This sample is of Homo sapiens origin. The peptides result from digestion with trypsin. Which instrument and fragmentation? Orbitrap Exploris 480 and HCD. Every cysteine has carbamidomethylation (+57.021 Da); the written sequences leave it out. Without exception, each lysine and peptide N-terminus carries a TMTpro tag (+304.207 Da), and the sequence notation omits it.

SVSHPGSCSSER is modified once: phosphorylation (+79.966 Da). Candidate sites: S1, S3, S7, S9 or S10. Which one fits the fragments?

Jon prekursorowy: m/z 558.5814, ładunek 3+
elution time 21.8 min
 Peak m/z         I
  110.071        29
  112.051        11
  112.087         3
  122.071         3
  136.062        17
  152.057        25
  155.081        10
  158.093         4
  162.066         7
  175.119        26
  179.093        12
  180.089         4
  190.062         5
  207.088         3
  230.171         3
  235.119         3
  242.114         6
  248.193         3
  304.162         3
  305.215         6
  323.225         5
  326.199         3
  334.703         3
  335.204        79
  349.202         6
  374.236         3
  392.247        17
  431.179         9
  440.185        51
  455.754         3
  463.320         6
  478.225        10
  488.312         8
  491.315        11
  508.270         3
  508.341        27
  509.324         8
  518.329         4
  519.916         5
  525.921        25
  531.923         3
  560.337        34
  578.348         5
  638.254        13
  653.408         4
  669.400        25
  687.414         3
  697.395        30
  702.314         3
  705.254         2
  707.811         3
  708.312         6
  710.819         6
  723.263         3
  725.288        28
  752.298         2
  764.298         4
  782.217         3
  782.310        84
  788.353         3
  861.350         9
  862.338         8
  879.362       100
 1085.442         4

Modification site S3, peptide SVS[Phospho]HPGSCSSER. Looking at b1 at 392.247 and b2 at 491.315, the match is with S3, not with S1. Checked against y8^2 at 440.185, y7 at 782.310 and y8 at 879.362: S3 fits, no fit for S7. A modification at S3 accounts for y8^2 at 440.185, y7 at 782.310 and y8 at 879.362, whereas one at S9 does not.

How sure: firm, 99%
Fragment ions: 110.07 -> imm H | 112.09 -> imm R-17 | 155.08 -> internal-PG | 158.09 -> y1-17 | 175.12 -> y1 | 235.12 -> internal-HP | 242.11 -> internal-PGS | 304.16 -> y2 | 305.22 -> cleaved tag | 349.20 -> b4-98^2 | 392.25 -> b1 | 431.18 -> y8-18^2 | 440.19 -> y8^2 | 463.32 -> a2 | 478.23 -> y4 | 491.32 -> b2 | 525.92 -> precursor-98^3 | 560.34 -> b3-98 | 638.25 -> y5 | 697.40 -> b4-98 | 725.29 -> y6 | 764.30 -> y7-18 | 782.31 -> y7 | 861.35 -> y8-18 | 862.34 -> y8-17 | 879.36 -> y8 | 1085.44 -> y10-98